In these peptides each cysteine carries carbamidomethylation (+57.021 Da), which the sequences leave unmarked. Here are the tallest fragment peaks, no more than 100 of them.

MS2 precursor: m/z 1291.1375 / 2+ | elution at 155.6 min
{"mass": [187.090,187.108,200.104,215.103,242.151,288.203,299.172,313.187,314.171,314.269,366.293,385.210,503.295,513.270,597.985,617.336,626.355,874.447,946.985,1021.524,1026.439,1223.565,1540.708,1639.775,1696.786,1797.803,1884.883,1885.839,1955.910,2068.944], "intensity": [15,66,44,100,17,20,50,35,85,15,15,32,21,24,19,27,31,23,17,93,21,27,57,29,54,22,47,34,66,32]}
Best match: DVVAQLASTGVTSESDFAWNSQLR (near certain)
Share of listed intensity explained: 83%; Bond coverage: 15 of 23; Protein: Dynein axonemal heavy chain 7 (CHLRE_05g244250v5, A0A2K3DSC5)
Fragment matches: 288.203 is y2, 503.295 is y4, 617.336 is y5, 874.447 is y7, 1021.524 is y8, 1223.565 is y10, 1540.708 is y13, 1639.775 is y14, 1696.786 is y15, 1884.883 is y17, 1955.910 is y18, 215.103 is b2, 314.171 is b3, 385.210 is b4, 513.270 is b5, 626.355 is b6, 187.108 is a2, 200.104 is int. AQ, 242.151 is int. QL, 299.172 is int. VAQ, 313.187 is int. AQL

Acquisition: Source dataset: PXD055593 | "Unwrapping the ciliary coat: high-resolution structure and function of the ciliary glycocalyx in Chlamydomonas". Species of origin: Chlamydomonas reinhardtii. The study characterises the ciliary glycocalyx of Chlamydomonas reinhardtii, whose main component is the mucin-like glycoprotein FMG1B, using cryo-EM, cryo-ET and proteomics, and compares wild type with fmg1b and fmg1a-fmg1b mutants. The runs deposited here are in-source CID LC-MS/MS analyses of isolated cilia from the wild-type strain, used to identify N-glycosites of FMG1B. Sample conditions: strain: M32; genotype: wild type; material: isolated cilia. Proteolytic enzyme: trypsin. MS2 spectra: HCD, acquired on Q Exactive HF.